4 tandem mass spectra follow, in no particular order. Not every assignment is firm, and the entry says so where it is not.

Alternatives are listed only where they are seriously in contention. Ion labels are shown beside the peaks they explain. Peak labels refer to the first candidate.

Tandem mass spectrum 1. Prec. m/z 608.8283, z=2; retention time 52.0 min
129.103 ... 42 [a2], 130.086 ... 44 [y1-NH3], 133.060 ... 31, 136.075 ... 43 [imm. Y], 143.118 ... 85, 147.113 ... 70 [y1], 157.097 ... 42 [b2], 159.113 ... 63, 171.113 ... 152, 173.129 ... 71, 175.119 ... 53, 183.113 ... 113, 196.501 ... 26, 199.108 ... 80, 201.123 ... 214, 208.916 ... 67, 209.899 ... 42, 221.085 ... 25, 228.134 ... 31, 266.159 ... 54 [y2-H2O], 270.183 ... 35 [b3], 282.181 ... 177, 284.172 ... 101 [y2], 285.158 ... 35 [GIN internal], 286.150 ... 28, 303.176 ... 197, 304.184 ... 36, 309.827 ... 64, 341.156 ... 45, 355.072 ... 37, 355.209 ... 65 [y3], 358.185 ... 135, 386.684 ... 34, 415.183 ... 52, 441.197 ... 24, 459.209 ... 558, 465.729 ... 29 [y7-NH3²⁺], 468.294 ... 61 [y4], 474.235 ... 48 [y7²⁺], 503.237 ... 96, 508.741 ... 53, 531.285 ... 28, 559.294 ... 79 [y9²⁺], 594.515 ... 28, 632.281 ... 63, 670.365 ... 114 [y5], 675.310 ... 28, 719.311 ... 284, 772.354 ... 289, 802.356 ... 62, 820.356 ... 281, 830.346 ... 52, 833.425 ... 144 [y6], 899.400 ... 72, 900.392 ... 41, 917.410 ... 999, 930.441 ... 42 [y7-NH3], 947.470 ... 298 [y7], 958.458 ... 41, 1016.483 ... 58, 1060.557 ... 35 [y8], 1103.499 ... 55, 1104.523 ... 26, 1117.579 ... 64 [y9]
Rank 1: VGINYW[Oxidation]LAHK
Reliability: 90%
Next best: n/a
Chemical formula: C58H85N15O14
Bond coverage: 9 of 9
Species: Bos taurus
Stretches of unproven order: none

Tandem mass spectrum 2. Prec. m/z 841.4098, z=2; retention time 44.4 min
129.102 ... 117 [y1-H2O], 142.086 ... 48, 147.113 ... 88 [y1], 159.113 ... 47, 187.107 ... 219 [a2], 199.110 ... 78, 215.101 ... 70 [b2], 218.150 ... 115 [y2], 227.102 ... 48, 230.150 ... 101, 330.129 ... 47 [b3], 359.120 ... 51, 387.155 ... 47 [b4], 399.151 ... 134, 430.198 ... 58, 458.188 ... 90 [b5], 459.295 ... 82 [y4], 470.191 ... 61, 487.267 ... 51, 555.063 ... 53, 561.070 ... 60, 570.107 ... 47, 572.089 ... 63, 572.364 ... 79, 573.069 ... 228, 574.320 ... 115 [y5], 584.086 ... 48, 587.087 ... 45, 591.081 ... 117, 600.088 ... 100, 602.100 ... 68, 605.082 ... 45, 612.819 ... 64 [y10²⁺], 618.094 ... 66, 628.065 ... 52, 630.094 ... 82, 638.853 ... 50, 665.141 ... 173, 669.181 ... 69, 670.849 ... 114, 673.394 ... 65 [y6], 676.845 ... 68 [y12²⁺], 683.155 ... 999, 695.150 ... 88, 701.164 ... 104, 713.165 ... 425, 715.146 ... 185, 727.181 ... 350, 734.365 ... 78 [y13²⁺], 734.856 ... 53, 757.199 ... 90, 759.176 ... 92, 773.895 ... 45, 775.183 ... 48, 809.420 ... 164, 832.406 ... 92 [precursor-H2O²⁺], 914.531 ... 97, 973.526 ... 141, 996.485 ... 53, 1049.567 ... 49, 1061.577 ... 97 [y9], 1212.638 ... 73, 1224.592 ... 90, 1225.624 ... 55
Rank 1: DVDGAYMT[Formyl]KVDLQAK
Reliability: 55%
Next best: DVDGAYMTK[Formyl]VDLQAK (25%); anything else (20%)
Localization is not certain.
Species: Homo sapiens

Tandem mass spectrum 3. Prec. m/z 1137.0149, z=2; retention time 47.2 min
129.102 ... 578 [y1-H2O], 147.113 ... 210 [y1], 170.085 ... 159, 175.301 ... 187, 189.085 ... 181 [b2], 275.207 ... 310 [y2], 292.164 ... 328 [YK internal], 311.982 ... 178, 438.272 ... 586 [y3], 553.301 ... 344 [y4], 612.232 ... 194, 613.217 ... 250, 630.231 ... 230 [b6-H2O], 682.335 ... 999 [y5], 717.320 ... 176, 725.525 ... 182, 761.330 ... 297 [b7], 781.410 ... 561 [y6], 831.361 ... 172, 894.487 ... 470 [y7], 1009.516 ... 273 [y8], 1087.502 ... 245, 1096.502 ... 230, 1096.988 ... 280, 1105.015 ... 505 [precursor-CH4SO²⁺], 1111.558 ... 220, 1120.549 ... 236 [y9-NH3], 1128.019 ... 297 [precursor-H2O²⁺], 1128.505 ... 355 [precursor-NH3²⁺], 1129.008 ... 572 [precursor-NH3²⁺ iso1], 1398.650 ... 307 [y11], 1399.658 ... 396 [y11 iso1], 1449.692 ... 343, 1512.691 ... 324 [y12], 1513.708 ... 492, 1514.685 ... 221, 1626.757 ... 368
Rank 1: TSQN[Deamidated]SELNNM[Oxidation]QDLVEDYKK
Reliability: 50%
Next best: TSQ[Deamidated]NSELNNM[Oxidation]QDLVEDYKK (40%)
Localization is not certain.
Species: Homo sapiens

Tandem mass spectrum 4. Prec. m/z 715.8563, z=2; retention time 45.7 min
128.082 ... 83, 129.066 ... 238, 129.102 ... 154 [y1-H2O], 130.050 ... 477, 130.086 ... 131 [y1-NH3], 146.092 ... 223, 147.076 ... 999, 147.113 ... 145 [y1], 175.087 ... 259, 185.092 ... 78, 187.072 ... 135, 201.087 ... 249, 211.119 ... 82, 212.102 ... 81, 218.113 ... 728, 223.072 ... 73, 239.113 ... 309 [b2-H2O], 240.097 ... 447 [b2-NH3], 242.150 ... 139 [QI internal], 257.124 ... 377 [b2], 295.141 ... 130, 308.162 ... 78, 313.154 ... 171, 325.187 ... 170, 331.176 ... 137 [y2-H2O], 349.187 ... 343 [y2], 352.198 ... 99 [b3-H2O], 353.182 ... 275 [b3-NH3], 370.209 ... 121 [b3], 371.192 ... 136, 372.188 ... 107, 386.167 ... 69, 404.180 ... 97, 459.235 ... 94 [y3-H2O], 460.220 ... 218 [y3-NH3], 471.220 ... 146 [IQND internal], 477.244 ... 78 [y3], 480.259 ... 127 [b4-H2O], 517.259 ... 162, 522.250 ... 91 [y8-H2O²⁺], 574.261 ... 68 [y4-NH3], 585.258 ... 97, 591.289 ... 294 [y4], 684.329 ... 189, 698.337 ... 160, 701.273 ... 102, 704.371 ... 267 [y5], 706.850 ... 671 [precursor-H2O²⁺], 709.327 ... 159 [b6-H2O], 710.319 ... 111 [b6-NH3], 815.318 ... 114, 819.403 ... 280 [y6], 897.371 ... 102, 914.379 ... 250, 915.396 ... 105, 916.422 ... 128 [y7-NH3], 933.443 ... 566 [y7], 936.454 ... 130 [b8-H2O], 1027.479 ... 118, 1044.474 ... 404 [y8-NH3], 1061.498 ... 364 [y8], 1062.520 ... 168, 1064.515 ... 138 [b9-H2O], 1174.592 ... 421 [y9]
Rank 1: QQIQNDLNQW[Oxidation]K
Reliability: 90%
Next best: n/a
Chemical formula: C61H95N19O21
Bond coverage: 9 of 10
Species: Homo sapiens
Stretches of unproven order: none

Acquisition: The biological material was derived from Homo sapiens. Cleavage enzyme: trypsin. The fragmentation method was HCD, and the measurements were made on Q Exactive HF.